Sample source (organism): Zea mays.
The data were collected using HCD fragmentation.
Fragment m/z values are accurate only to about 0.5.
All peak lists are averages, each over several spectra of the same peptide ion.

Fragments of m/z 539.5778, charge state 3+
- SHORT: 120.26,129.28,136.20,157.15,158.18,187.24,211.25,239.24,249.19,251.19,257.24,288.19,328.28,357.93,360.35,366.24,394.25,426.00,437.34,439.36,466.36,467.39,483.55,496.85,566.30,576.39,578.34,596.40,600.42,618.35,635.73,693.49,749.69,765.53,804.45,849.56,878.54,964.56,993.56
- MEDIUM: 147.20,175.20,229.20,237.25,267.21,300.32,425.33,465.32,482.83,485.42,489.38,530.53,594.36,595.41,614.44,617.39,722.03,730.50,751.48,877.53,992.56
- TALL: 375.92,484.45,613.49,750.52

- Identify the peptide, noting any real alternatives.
  SSGDDYDFLQEGRK (prob. 99%)

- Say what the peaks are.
  175.20 b2 | 617.39 y5 | 722.03 y12++ | 147.20 y1 | 877.53 y7 | 730.50 y6 | 489.38 y4 | 992.56 y8 | 136.20 Imm-Y | 360.35 y3 | 578.34 y9++ | 439.36 y7++ | 120.26 Imm-F | 765.53 y13++ | 693.49 y11++ | 618.35 y5 M+1 | 157.15 b2-H2O | 496.85 y8++ | 600.42 y5-NH3 | 878.54 y7 M+1 | 993.56 y8 M+1

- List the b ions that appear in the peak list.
  b2.

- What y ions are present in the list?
  y1, y3, y4, y5, y6, y7, y8, y9, y11, y12 and y13.

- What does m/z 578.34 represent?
  m/z 578.34 is assigned as y9++, that is, the last 9 residues (YDFLQEGRK), charge 2+.